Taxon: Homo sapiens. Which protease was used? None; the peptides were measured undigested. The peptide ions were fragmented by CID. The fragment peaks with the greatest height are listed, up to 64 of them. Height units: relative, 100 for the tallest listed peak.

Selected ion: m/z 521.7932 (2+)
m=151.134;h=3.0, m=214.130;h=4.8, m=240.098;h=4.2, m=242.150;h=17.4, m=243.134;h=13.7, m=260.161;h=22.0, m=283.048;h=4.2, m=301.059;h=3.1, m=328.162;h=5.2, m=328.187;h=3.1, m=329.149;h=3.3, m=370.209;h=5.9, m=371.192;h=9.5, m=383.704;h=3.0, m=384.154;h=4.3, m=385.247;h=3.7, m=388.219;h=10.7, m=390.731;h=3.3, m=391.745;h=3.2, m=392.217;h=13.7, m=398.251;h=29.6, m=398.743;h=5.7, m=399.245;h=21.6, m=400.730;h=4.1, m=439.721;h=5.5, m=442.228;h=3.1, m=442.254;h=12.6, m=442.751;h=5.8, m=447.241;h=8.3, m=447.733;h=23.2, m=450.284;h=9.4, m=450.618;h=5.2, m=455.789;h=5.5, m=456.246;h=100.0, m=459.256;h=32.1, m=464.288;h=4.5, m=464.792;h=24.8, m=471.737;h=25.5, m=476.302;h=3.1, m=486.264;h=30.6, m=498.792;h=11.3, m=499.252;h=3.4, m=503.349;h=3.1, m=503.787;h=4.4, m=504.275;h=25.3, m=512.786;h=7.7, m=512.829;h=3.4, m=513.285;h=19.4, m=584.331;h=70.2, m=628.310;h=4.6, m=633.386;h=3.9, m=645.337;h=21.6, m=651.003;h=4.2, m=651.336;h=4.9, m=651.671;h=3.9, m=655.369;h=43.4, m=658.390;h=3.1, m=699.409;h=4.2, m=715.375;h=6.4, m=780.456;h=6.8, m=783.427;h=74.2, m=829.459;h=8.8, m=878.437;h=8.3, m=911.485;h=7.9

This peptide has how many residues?
Peptide length = 9 residues.

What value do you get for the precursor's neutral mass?
Mass (neutral) 1041.572 Da, computed as (m/z − 1.00728) × 2.

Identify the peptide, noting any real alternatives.
GRLAWAQQL
Probability correct: 99%
Alternative assignments: none found

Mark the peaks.
m/z 260.161: y2 +QL
m/z 388.219: y3 +Q
m/z 459.256: y4 +A
m/z 645.337: y5 +W
m/z 829.459: y7 +LA
m/z 214.130: b2 +GR
m/z 398.251: b4 +LA
m/z 584.331: b5 +W
m/z 655.369: b6 +A
m/z 328.187: b6^2+
m/z 783.427: b7 +Q
m/z 392.217: b7^2+
m/z 911.485: b8 +Q
m/z 456.246: b8^2+
m/z 242.150: y2-H2O
m/z 243.134: y2-NH3
m/z 370.209: y3-H2O
m/z 371.192: y3-NH3
m/z 442.228: y4-NH3
m/z 628.310: y5-NH3
m/z 383.704: b7-NH3^2+
m/z 447.241: b8-H2O^2+
m/z 447.733: b8-NH3^2+
m/z 512.786: precursor-H2O^2+
m/z 513.285: precursor-NH3^2+
m/z 328.162: int AQQ

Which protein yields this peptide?
Ral GTPase-activating protein subunit beta (RALGAPB, Q86X10), residues 983 to 991.

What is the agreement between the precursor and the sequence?
The error is -0.1 ppm relative to the theoretical m/z of 521.7933.

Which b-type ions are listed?
b2, b4, b5, b6, b7 and b8.